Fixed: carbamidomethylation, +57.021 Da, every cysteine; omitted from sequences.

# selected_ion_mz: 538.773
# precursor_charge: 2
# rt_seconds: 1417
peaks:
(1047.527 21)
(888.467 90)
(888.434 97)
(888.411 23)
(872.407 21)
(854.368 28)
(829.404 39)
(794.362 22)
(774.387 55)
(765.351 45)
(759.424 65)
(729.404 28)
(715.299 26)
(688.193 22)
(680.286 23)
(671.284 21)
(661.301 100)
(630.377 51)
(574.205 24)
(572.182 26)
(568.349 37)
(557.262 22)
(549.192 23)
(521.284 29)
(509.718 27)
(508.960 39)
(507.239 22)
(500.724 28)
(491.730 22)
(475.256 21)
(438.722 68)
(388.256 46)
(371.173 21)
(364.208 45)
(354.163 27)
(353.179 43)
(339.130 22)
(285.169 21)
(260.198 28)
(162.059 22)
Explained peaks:
260.198  y2
388.256  y3
630.377  y5
759.424  y6
888.467  y7
671.284  b6-H2O
Matches:
* TSEEELQLK: very strong
Modifications: none
Elemental formula: C45H77N11O19
Matched intensity: 21%
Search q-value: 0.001
Source protein: Alpha-1,3-glucosyltransferase (ALG6, F6QF86)
Protein positions: 411-419
Protein's organism: Bos taurus

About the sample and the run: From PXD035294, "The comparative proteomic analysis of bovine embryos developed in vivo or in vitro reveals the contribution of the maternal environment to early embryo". The sample analysed here came from Bos taurus. The protease used was trypsin. The data come from timsTOF.